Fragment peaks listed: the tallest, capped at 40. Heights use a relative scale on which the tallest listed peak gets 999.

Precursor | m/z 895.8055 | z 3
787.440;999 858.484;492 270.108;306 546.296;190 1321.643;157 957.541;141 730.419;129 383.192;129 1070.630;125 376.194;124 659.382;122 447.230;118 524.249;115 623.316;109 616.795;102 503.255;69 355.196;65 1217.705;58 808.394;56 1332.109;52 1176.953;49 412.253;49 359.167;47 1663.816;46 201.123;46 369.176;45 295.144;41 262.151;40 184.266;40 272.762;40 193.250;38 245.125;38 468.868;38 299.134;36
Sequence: GTHVEVPGDISSAAFFLVAGAIVANSR (0.99)
Modified residues: none; Elemental formula: C120H189N33O37; Calculated monoisotopic mass: 2684.3922 Da; Bonds covered: 15 of 26; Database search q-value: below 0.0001; Taxon: Priestia megaterium; Residues the ladder does not order: G1-E5, P7-I10, S11-A14, S26-R27
Assignments: {"y2": 262.15, "y3": 376.19, "y4": 447.23, "y5": 546.30, "y6": 659.38, "y7": 730.42, "y8": 787.44, "y9": 858.48, "y10": 957.54, "y11": 1070.63, "y12": 1217.71, "b5": 524.25, "b6": 623.32, "b10²⁺": 503.26, "b14": 1321.64, "b16²⁺": 808.39, "y2-NH3": 245.13, "y3-NH3": 359.17, "b13-H2O²⁺": 616.80, "int. IS": 201.12, "int. PGD": 270.11, "int. FF": 295.14, "int. VPGD": 369.18, "int. EVPG": 383.19}

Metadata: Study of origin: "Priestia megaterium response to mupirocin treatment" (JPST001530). Organism of origin: Priestia megaterium NBRC 15308 = ATCC 14581. Sample conditions: strain: NBRC 15308 (ATCC 14581). The protease here was trypsin. The peptides were measured on Q Exactive.